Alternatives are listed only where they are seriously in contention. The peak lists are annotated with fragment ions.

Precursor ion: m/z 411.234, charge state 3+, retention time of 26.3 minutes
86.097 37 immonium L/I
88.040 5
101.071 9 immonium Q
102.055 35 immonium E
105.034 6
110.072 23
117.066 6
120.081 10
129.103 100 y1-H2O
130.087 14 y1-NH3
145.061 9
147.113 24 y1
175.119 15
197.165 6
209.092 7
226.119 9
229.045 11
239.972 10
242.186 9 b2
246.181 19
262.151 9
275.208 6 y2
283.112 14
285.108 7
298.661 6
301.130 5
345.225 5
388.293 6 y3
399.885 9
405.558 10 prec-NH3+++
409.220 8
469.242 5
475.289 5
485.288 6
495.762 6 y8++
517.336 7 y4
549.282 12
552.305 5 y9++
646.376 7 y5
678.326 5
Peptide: KLSEQEELKK (prob. 99%)
Elemental formula: C53H94N14O19 | Theoretical neutral mass: 1230.6820 Da | Explained intensity: 54% | Bonds covered: 7 of 9 | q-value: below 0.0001 | Precursor neutral mass: 1230.680 Da | Stretches of unproven order: S3-Q5

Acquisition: The study's record names Homo sapiens and Mus musculus. Cleaved with trypsin. The peptides were measured on Q Exactive.